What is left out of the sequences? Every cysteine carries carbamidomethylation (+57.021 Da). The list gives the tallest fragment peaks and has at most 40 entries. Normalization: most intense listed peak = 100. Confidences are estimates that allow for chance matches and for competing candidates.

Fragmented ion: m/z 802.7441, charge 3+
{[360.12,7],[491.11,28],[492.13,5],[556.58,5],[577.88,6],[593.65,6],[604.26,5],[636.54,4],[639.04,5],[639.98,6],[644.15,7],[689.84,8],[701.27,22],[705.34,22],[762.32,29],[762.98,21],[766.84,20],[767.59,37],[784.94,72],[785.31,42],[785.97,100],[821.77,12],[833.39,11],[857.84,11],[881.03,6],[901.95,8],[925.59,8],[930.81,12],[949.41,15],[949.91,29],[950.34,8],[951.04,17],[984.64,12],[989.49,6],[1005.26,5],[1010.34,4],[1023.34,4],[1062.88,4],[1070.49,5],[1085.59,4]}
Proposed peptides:
1) FTDYFTIGTVAALMLGTIMNAR 60%
Peak assignments:
y3 360.12
y4 491.11
y4 isotope 492.13
y5 604.26
b13++ 701.27
y6 705.34
y7 762.32
b14++ 766.84
b17++ 901.95
b18-H2O++ 949.41
y9-NH3 989.49
y20-H2O++ 1070.49

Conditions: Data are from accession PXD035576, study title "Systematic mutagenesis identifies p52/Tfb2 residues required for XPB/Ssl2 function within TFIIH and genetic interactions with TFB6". Organism(s): Saccharomyces cerevisiae. Conditions of this sample: material: Rad3-protein A immunoprecipitate (TFIIH) from whole-cell extract; medium: CSM minus leucine; extract: IgG pull-down, TEV elution, trypsin digest. The peptides result from digestion with trypsin. The mass spectrometer was Orbitrap Eclipse. Expect fragment mass errors of up to 0.5 m/z.